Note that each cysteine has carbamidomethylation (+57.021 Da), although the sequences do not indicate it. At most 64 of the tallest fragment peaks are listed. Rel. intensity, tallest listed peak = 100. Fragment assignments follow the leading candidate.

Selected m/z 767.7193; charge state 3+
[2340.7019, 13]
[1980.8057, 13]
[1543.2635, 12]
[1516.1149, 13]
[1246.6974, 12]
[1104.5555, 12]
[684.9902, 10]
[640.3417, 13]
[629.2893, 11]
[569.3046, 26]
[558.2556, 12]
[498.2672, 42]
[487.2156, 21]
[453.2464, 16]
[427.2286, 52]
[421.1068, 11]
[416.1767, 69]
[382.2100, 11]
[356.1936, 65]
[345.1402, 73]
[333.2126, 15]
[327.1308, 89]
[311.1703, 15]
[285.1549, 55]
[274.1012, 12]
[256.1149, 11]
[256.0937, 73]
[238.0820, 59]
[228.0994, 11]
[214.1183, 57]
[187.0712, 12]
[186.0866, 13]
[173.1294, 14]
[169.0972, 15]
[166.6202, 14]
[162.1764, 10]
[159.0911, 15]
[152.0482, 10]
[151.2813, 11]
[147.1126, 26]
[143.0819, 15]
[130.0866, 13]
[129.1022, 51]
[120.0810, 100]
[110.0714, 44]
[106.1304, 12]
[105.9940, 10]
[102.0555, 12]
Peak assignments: 147.11 y1, 333.21 y3, 187.07 b2, 274.10 b3, 345.14 b4, 416.18 b5, 487.22 b6, 558.26 b7, 629.29 b8, 129.10 y1-18, 130.09 y1-17, 256.09 b3-18, 327.13 b4-18, 214.12 AAA internal, 285.15 AAAA internal, 159.09 Imm-W
Best match: (+42.01)-GSSAAAAAAAAAAAAAADSAQWLSVK (probable)
Molecular formula: C98H157N29O35 | Intensity explained: 46% | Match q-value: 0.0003 | From protein: HECT domain E3 ubiquitin protein ligase 4 (Hectd4, E9Q2E4) | Protein's organism: Mus musculus | Neutral mass: 2300.136 Da

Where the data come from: Sample: Mus musculus. The sample: strain: C57BL/6J; material: hippocampus; time: 7 days after status epilepticus induction. The proteins underwent trypsin digestion. The instrument was Q Exactive.